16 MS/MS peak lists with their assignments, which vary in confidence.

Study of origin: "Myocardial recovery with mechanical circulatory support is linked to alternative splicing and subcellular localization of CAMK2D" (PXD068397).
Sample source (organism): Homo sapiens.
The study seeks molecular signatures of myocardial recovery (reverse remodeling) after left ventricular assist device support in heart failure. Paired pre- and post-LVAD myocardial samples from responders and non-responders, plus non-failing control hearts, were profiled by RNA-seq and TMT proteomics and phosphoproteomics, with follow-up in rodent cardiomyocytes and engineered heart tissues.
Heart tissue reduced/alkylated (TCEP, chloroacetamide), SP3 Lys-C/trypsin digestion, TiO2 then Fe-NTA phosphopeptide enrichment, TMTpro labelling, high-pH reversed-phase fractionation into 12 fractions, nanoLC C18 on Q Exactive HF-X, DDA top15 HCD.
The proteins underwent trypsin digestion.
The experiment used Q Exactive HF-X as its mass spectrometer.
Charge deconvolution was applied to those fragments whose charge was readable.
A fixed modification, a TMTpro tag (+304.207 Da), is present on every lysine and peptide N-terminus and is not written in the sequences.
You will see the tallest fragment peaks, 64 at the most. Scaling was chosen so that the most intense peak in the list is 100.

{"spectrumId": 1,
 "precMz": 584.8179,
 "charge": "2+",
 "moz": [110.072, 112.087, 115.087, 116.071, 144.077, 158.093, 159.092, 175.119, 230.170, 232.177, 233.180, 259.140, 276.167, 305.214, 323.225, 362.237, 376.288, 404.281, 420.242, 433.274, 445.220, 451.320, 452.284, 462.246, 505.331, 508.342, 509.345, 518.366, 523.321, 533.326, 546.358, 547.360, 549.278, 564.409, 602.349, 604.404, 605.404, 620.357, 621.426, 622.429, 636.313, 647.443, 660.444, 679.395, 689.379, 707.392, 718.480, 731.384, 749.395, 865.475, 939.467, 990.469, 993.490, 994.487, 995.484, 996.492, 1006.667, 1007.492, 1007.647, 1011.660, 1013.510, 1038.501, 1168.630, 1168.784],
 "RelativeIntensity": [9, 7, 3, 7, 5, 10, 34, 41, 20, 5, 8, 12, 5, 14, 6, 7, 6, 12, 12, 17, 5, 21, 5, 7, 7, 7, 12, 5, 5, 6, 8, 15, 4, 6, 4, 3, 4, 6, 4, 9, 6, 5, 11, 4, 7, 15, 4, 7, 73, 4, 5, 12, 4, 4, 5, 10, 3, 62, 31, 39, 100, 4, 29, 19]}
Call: DLSSWTR
Posterior probability: 0.99
Chemical formula: C45[13C]7H82N12[15N]2O16 | Calculated monoisotopic mass: 1167.6209 Da | Precursor mass error: +0.3 ppm
Fragment ions: 749.395 y6; 175.119 y1; 159.092 imm. W; 1168.630 precursor; 707.392 b4; 305.214 cleaved tag; 420.242 b1; 259.140 y2-NH3; 158.093 y1-NH3; 731.384 y6-H2O; 505.331 a2; 462.246 y3; 689.379 b4-H2O; 112.087 imm. R-NH3; 636.313 y5; 620.357 b3; 533.326 b2; 276.167 y2; 445.220 y3-NH3; 549.278 y4; 602.349 b3-H2O; 679.395 a4

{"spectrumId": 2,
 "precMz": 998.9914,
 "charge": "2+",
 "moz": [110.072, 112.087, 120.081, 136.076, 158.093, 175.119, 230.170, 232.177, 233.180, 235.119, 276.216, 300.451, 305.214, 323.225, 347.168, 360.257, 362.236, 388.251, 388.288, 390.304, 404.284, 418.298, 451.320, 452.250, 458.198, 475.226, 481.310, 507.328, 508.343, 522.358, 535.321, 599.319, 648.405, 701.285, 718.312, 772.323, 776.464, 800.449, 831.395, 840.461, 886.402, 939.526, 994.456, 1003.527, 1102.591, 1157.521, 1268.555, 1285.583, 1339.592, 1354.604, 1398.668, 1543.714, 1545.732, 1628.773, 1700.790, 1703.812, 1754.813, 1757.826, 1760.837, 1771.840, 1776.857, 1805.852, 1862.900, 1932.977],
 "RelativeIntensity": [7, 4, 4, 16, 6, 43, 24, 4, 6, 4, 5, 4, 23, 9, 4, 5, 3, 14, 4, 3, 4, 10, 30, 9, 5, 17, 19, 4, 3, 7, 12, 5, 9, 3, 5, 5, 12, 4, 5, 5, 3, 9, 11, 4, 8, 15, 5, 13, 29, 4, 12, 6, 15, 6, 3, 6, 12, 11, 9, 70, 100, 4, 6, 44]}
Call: M[+15.9949]FLQYYLNEQGDR
Posterior probability: 0.99
Chemical formula: C83[13C]7H134N20[15N]2O27S | Calculated monoisotopic mass: 1995.9685 Da | Precursor mass error: -0.1 ppm
Fragment ions: 175.119 y1; 305.214 cleaved tag; 475.226 y4; 136.076 imm. Y; 1545.732 y12; 1157.521 y9; 1285.583 y10; 1398.668 y11; 776.464 b4-CH4SO; 535.321 b2-CH4SO; 994.456 y8; 939.526 b5-CH4SO; 648.405 b3-CH4SO; 452.250 b1; 1102.591 b6-CH4SO; 158.093 y1-NH3; 718.312 y6; 840.461 b4; 458.198 y4-NH3; 599.319 b2; 831.395 y7; 1268.555 y10-NH3; 347.168 y3; 1003.527 b5; 112.087 imm. R-NH3; 1805.852 b12-NH3; 120.081 imm. F; 701.285 y6-NH3

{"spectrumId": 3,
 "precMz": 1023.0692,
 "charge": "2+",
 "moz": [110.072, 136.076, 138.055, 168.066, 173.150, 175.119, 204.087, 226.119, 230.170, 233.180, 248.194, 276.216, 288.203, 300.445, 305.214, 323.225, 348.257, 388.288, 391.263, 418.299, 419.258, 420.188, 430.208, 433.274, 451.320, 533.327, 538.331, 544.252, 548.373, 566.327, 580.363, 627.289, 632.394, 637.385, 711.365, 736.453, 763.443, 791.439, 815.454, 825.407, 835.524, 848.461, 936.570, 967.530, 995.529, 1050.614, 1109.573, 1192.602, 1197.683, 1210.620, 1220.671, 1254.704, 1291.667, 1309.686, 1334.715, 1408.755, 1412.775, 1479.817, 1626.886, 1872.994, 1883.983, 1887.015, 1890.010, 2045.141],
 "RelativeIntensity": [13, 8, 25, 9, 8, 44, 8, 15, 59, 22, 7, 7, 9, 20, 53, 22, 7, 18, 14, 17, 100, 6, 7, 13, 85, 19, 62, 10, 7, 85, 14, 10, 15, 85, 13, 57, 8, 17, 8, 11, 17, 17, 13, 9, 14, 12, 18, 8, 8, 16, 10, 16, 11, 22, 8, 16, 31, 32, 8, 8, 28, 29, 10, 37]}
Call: NFPQGFNTVVGEK
Posterior probability: 0.99
Chemical formula: C81[13C]14H147N19[15N]4O26 | Calculated monoisotopic mass: 2044.1239 Da | Precursor mass error: -0.0 ppm
Fragment ions: 419.258 b1; 451.320 y1; 566.327 b2; 637.385 y3; 538.331 a2; 736.453 y4; 305.214 cleaved tag; 2045.141 precursor; 1479.817 y11; 1309.686 b9; 1109.573 b7; 791.439 b4; 848.461 b5; 835.524 y5; 1254.704 y9; 1210.620 b8; 1408.755 b10; 226.119 internal-PQ; 391.263 a1; 995.529 b6; 580.363 y2; 936.570 y6; 1050.614 y7; 1291.667 b9-H2O; 544.252 internal-PQGFN; 967.530 a6; 1197.683 y8; 1192.602 b8-H2O; 1626.886 y12; 763.443 a4; 430.208 internal-FPQG; 420.188 internal-GFNT

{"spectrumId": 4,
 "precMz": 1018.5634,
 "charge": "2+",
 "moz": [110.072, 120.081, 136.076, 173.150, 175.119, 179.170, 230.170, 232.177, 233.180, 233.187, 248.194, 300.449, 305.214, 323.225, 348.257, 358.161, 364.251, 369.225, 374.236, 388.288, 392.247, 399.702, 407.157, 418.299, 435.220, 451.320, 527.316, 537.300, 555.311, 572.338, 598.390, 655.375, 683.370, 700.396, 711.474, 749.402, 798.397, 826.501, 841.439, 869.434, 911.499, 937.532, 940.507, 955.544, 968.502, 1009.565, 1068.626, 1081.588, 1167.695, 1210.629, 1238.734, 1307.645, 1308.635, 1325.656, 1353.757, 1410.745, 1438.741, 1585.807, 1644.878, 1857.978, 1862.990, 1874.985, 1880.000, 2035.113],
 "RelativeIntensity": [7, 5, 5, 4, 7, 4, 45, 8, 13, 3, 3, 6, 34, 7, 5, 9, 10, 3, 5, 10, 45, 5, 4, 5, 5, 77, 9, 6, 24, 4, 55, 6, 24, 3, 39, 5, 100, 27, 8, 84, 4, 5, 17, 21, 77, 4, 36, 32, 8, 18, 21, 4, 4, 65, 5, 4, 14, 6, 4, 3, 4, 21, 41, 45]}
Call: SYQDAVLEDIFK
Posterior probability: 0.99
Chemical formula: C81[13C]14H148N16[15N]4O28 | Calculated monoisotopic mass: 2035.1123 Da | Precursor mass error: -0.0 ppm
Fragment ions: 798.397 b4; 869.434 b5; 968.502 b6; 451.320 y1; 1325.656 b9; 598.390 y2; 392.247 b1; 711.474 y3; 1068.626 y6; 305.214 cleaved tag; 1081.588 b7; 826.501 y4; 555.311 b2; 683.370 b3; 955.544 y5; 1238.734 y8; 1210.629 b8; 940.507 a6; 1438.741 b10; 364.251 a1; 358.161 internal-LED; 527.316 a2; 1167.695 y7; 841.439 a5; 655.375 a3; 537.300 b2-H2O; 1585.807 b11; 120.081 imm. F; 136.076 imm. Y; 1353.757 y9; 937.532 y5-H2O; 407.157 internal-YQD; 1009.565 precursor-H2O++; 1644.878 y11; 1308.635 b9-NH3; 1307.645 b9-H2O; 1410.745 a10

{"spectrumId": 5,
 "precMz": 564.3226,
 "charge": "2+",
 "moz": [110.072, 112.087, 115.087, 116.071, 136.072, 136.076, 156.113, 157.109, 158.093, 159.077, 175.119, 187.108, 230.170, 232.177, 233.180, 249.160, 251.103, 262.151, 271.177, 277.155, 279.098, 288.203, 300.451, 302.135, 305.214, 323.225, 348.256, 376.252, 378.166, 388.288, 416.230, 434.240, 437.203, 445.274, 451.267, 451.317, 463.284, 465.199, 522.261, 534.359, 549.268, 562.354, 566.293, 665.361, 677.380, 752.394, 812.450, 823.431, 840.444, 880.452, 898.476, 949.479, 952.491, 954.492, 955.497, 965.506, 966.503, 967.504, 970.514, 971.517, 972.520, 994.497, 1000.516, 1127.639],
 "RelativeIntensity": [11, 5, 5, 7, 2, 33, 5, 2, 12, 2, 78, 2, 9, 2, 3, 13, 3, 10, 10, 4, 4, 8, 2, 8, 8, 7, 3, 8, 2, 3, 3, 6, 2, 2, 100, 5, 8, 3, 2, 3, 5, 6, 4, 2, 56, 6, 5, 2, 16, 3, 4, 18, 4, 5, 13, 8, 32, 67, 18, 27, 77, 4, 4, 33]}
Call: ASVDYIR
Posterior probability: 0.90
Chemical formula: C44[13C]7H83N11[15N]2O15 | Calculated monoisotopic mass: 1126.6307 Da | Precursor mass error: -0.1 ppm
Fragment ions: 451.267 y3; 175.119 y1; 677.380 b4; 1127.639 precursor; 136.076 imm. Y; 840.444 b5; 249.160 internal-YI-CO; 158.093 y1-NH3; 271.177 y2-NH3; 463.284 b2; 302.135 internal-SVD; 376.252 b1; 288.203 y2; 305.214 cleaved tag; 562.354 b3; 434.240 y3-NH3; 752.394 y6; 549.268 y4-NH3; 112.087 imm. R-NH3; 812.450 a5; 566.293 y4; 277.155 internal-YI; 279.098 internal-DY; 465.199 internal-SVDY; 348.256 a1; 251.103 internal-DY-CO; 534.359 a3; 665.361 y5; 157.109 y1-H2O; 187.108 internal-SV; 445.274 b2-H2O; 378.166 internal-VDY

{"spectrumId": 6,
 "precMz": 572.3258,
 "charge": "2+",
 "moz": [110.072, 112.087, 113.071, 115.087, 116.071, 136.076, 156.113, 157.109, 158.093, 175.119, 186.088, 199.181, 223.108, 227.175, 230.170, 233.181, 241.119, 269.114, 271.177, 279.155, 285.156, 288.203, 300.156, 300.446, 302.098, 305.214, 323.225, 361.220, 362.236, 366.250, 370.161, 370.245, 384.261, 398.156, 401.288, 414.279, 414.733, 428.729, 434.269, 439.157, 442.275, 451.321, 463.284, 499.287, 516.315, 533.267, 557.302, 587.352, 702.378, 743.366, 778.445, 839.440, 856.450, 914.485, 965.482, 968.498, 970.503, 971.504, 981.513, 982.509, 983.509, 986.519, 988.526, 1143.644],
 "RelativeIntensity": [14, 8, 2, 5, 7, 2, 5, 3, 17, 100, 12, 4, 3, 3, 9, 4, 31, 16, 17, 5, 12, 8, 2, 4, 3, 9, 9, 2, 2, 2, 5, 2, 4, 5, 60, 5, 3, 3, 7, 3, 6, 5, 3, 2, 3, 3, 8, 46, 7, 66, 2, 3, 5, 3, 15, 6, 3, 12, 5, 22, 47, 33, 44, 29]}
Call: HDGELLR
Posterior probability: 0.50
Other candidates: anything else (0.50)
Fragment ions: 175.119 y1; 743.366 b4; 401.288 y3; 587.352 y5; 1143.644 precursor; 158.093 y1-NH3; 271.177 y2-NH3; 110.072 imm. H; 305.214 cleaved tag; 557.302 b2; 288.203 y2; 112.087 imm. R-NH3; 702.378 y6; 442.275 b1; 856.450 b5; 414.279 a1; 384.261 y3-NH3; 199.181 internal-LL-CO; 227.175 internal-LL; 157.109 y1-H2O; 428.729 b5++; 302.098 internal-DGE; 300.156 internal-GEL

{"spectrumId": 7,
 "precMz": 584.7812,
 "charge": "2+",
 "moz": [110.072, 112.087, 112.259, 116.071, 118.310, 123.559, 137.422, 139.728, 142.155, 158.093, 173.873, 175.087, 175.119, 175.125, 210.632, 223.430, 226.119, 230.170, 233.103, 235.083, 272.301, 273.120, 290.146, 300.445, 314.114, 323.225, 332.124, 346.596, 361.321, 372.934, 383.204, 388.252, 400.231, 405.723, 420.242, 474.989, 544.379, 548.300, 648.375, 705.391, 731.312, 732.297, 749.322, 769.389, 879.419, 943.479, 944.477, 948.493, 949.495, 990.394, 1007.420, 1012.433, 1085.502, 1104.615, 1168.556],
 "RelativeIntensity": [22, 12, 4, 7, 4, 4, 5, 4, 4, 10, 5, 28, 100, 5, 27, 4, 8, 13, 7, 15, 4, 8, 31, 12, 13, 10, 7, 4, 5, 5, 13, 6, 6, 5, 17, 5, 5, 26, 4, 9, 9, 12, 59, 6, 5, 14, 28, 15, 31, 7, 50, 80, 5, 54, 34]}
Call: unassigned

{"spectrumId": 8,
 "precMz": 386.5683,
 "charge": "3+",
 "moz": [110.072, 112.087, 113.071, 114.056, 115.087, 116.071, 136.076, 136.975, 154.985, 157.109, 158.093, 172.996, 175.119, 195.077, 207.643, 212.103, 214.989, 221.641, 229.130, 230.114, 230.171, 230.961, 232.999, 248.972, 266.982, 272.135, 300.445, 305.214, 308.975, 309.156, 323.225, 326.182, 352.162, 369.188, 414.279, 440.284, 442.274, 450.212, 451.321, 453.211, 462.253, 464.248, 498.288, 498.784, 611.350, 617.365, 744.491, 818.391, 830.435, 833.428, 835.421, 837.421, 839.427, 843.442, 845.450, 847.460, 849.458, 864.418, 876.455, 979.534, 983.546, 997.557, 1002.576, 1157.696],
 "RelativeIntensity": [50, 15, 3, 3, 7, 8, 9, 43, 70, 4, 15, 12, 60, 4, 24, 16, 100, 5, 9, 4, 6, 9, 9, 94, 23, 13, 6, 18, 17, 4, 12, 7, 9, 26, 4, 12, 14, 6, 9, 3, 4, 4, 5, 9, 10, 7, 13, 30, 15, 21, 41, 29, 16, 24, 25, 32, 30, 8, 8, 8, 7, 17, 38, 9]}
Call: unassigned

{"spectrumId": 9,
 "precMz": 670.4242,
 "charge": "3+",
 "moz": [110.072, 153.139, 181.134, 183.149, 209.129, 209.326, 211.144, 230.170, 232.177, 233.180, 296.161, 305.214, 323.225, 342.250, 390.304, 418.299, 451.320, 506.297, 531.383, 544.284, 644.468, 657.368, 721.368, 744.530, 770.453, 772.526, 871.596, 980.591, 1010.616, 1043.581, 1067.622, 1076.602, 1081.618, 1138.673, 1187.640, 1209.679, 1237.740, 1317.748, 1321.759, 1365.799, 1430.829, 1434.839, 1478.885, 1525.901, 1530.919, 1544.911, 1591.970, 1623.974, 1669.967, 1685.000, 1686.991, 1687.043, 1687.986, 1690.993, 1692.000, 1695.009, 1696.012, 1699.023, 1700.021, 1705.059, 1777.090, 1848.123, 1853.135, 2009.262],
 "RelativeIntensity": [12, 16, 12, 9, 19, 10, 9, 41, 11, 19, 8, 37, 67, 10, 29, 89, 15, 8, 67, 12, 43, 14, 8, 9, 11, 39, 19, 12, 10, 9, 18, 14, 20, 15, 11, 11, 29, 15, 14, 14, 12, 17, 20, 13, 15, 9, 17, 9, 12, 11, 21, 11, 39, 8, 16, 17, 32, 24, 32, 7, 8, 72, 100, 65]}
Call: none found

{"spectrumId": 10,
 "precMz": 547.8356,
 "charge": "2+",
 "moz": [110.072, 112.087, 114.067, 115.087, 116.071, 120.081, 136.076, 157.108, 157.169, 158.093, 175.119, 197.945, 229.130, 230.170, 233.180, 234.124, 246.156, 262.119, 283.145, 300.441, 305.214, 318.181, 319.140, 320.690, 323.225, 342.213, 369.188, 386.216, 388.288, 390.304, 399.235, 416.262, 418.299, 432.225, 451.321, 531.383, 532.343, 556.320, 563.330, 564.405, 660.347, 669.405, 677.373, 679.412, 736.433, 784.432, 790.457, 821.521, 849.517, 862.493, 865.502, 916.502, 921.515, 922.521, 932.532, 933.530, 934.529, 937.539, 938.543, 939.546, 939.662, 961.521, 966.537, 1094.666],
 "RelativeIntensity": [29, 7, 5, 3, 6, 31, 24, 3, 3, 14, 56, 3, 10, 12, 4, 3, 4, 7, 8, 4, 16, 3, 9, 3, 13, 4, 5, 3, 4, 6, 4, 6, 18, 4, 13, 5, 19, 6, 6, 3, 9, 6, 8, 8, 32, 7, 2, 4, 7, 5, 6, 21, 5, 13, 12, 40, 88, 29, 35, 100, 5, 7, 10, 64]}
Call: LNFGLAR
Posterior probability: 0.90
Chemical formula: C44[13C]7H84N12[15N]2O12 | Calculated monoisotopic mass: 1093.6569 Da | Precursor mass error: -0.2 ppm
Fragment ions: 1094.666 precursor; 175.119 y1; 736.433 b4; 120.081 imm. F; 532.343 b2; 418.299 b1; 305.214 cleaved tag; 158.093 y1-NH3; 229.130 y2-NH3; 319.140 internal-NFG; 660.347 y6-NH3; 679.412 b3; 677.373 y6; 849.517 b5; 112.087 imm. R-NH3; 563.330 y5; 390.304 a1; 416.262 y4; 821.521 a5; 246.156 y2; 432.225 internal-NFGL; 399.235 y4-NH3; 342.213 y3-NH3; 318.181 internal-FGL; 157.108 y1-H2O

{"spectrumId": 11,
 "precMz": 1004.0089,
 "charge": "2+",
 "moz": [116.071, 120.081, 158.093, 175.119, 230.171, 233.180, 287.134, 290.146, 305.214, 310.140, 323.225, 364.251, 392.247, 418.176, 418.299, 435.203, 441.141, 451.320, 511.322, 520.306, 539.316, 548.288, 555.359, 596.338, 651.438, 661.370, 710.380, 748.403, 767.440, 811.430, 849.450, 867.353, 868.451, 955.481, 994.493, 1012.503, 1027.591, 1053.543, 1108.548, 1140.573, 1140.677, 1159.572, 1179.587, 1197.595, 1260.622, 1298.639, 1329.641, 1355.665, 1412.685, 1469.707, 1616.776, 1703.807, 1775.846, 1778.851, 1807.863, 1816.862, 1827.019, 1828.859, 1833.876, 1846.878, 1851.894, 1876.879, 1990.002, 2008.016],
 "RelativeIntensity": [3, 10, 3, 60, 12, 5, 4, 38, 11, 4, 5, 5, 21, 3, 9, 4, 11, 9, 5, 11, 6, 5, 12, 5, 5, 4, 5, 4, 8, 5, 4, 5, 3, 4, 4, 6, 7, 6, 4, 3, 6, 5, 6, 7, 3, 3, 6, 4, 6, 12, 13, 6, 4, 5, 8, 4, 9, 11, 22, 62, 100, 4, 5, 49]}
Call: unknown

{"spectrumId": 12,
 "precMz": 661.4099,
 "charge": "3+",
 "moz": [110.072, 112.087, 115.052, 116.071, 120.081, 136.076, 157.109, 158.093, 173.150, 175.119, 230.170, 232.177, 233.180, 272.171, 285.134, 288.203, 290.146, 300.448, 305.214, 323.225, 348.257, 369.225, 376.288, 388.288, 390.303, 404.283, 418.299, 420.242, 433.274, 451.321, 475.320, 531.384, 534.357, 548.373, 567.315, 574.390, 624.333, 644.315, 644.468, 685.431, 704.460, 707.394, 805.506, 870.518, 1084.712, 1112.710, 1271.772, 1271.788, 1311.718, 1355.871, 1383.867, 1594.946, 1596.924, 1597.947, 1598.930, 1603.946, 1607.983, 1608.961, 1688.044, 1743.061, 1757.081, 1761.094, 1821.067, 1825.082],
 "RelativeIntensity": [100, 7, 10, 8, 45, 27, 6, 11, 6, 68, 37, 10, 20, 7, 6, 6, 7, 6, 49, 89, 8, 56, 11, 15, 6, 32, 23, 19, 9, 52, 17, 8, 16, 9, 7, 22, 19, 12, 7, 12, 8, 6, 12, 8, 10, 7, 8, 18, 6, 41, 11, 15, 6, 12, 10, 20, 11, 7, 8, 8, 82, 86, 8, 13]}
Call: not identified

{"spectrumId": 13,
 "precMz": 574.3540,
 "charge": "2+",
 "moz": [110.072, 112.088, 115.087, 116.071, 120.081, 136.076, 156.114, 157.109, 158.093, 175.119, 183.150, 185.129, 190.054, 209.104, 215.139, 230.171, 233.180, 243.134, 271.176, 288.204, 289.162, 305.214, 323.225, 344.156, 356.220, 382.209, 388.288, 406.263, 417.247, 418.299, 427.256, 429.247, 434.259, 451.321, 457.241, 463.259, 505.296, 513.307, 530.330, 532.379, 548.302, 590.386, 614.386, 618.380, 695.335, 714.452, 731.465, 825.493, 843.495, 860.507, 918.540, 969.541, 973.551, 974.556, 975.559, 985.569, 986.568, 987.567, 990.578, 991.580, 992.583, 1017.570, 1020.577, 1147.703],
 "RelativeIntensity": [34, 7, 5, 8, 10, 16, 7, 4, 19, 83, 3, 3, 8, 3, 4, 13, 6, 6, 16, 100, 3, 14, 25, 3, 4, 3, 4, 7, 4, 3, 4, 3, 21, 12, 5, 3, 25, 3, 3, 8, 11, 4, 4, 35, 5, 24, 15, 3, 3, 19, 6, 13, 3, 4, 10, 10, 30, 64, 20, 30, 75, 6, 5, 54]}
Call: EAIIELR
Posterior probability: 0.85
Other candidates: anything else (0.15)
Chemical formula: C45[13C]7H91N11[15N]2O15 | Calculated monoisotopic mass: 1146.6933 Da | Precursor mass error: +0.1 ppm
Fragment ions: 288.204 y2; 175.119 y1; 1147.703 precursor; 618.380 b3; 505.296 b2; 714.452 y6; 434.259 b1; 860.507 b5; 158.093 y1-NH3; 271.176 y2-NH3; 731.465 b4; 305.214 cleaved tag; 112.088 imm. R-NH3; 406.263 a1; 417.247 y3; 590.386 a3; 356.220 internal-IIE; 157.109 y1-H2O; 427.256 internal-AIIE; 530.330 y4; 513.307 y4-NH3

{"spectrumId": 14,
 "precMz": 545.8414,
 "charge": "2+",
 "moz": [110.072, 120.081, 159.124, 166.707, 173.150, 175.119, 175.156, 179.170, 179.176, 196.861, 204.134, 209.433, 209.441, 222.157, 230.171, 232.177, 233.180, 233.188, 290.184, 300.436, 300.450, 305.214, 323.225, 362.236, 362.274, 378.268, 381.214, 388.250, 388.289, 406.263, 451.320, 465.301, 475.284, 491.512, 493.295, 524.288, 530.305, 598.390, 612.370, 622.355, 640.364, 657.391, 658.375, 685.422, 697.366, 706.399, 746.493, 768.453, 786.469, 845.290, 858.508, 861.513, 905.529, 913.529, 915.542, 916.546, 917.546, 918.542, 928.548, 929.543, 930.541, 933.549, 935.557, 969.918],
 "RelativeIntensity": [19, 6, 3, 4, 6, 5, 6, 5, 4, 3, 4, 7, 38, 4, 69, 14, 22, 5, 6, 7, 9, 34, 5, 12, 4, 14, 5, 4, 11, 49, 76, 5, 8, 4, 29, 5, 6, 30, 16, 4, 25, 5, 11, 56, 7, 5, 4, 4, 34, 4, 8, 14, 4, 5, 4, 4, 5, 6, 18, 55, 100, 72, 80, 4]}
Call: unassigned

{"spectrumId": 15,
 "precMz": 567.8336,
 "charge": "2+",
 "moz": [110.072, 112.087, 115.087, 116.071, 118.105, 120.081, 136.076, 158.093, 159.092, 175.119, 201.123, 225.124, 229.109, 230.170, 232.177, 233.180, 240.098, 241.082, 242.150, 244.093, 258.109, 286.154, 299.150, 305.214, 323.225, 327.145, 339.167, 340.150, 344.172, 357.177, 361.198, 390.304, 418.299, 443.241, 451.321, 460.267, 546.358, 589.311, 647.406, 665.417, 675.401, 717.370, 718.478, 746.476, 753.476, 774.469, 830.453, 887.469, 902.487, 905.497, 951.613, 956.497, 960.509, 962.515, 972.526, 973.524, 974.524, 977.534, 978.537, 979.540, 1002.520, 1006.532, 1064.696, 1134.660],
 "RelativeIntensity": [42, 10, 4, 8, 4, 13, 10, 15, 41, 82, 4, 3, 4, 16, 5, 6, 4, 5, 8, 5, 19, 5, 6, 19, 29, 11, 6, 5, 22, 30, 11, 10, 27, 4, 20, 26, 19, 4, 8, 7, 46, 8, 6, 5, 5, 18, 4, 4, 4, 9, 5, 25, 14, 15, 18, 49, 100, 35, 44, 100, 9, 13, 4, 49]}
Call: no confident match

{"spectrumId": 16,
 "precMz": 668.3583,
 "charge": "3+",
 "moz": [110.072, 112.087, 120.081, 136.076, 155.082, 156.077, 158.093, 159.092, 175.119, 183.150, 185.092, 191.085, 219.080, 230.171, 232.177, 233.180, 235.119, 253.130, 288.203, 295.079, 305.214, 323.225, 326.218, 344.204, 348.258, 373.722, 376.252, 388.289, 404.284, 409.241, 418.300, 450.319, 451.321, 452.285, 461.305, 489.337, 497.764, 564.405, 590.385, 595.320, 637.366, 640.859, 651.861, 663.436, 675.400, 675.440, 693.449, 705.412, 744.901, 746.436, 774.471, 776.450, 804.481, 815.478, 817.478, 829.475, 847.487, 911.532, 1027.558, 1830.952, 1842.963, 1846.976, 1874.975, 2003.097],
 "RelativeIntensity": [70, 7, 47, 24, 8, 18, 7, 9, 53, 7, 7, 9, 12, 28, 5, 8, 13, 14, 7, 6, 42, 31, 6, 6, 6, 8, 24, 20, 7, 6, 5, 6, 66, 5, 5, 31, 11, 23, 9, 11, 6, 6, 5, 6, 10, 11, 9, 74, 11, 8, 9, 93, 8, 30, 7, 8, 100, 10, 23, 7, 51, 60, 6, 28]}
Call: unknown